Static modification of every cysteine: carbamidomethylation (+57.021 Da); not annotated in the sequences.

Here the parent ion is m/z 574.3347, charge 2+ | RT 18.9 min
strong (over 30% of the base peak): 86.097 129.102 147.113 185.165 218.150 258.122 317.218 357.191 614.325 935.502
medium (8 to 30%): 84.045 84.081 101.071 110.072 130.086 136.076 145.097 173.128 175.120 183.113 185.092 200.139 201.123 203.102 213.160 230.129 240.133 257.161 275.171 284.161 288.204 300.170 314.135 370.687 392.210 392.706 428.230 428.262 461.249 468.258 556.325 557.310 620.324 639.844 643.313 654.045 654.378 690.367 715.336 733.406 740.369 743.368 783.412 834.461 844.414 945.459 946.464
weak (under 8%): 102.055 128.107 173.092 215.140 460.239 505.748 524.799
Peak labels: y(1) (147.113) | y(5) (620.324) | y(6) (733.406) | y(7) (834.461) | y(8) (935.502) | y(8)++ (468.258) | y(9)++ (524.799) | b(2) (213.160) | y(1)-H2O (129.102) | y(1)-NH3 (130.086) | a(2) (185.165) | E-H2O immonium (84.045) | K-NH3 immonium (84.081) | L/I immonium (86.097) | E immonium (102.055)
Proposed sequence: VITTLSKEEK (prob. 99%)
Mods: none
Chemical formula: C50H90N12O18
Calculated monoisotopic mass: 1146.6496 Da
Precursor mass error: +4.6 ppm
Intensity explained: 28%
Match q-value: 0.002
Neutral mass: 1146.655 Da
Further peaks fit a co-eluting peptide: VTTTEGEPVGR (2+), giving y(1) (175.120) | b(2) (201.123) | y(4) (428.262) | y(6) (614.325) | y(7) (743.368) | y(8) (844.414) | y(9) (945.459)

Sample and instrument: Sampled organism(s): Nasonia vitripennis. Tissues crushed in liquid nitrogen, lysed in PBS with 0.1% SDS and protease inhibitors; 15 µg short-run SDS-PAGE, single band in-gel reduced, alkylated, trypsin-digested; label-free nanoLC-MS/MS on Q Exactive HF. Digested with trypsin. These spectra were measured on Q Exactive HF.